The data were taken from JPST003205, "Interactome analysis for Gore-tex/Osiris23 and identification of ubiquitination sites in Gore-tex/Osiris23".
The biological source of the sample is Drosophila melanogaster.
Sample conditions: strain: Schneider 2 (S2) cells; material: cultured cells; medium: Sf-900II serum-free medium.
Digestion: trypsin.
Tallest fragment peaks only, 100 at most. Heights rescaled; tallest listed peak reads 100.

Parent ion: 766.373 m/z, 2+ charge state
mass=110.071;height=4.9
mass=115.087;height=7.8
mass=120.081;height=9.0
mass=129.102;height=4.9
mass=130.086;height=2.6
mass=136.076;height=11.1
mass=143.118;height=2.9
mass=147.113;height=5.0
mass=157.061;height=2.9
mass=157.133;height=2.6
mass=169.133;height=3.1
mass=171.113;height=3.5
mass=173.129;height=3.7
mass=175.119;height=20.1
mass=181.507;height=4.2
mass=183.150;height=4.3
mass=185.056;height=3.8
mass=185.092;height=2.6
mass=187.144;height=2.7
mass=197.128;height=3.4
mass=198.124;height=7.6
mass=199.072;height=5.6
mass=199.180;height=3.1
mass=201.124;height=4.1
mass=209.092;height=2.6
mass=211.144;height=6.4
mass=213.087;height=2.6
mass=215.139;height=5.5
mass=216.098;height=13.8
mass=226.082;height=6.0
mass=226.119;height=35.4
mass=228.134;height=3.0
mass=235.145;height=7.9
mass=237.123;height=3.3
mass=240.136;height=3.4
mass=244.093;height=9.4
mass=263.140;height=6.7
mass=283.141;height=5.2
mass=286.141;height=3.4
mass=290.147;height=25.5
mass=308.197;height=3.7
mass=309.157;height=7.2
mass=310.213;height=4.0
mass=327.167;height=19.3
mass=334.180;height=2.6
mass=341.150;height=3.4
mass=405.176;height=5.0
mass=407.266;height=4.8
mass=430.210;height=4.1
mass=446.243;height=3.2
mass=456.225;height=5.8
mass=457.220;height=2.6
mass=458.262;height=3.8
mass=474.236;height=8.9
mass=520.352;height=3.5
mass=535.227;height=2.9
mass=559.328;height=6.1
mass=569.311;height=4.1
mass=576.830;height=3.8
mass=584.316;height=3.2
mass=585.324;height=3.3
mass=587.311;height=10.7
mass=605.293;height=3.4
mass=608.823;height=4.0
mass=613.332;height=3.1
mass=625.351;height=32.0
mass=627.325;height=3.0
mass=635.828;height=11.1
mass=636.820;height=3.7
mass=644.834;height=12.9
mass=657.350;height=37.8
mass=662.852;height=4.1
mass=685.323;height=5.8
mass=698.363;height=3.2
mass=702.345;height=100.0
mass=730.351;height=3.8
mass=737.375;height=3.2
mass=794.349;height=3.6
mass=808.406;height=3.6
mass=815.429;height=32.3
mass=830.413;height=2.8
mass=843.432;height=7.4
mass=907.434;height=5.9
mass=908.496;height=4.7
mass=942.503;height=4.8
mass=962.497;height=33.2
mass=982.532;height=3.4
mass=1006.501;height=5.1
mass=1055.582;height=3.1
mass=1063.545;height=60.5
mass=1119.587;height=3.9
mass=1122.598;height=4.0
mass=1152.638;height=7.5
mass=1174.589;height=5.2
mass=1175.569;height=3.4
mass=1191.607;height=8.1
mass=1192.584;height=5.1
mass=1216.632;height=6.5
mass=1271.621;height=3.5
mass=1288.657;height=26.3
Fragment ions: y1 = 175.12, y2 = 290.15, y3 = 405.18, y5 = 605.29, y6 = 702.35, y7 = 815.43, y8 = 962.50, y9 = 1063.55, y10 = 1191.61, y11 = 1288.66, y11²⁺ = 644.83, b2 = 244.09, b3 = 341.15, b7 = 830.41, y6-NH3 = 685.32, y10-NH3 = 1174.59, y11-NH3 = 1271.62, y11-H2O²⁺ = 635.83, b2-H2O = 226.08, a2 = 216.10, int SI-CO = 173.13, int LP-CO = 183.15, int PS = 185.09, int PQ-CO = 198.12, int SI = 201.12, int LP = 211.14, int PQ = 226.12, int PQT-H2O = 309.16, int PQT = 327.17, int PQTF = 474.24, imm(F) = 120.08
Proposed peptides:
1) NEPQTFLPSIDDR, secure
Modified residues: none
Cleavages seen: 10 of 12
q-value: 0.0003
Measured neutral mass: 1530.731 Da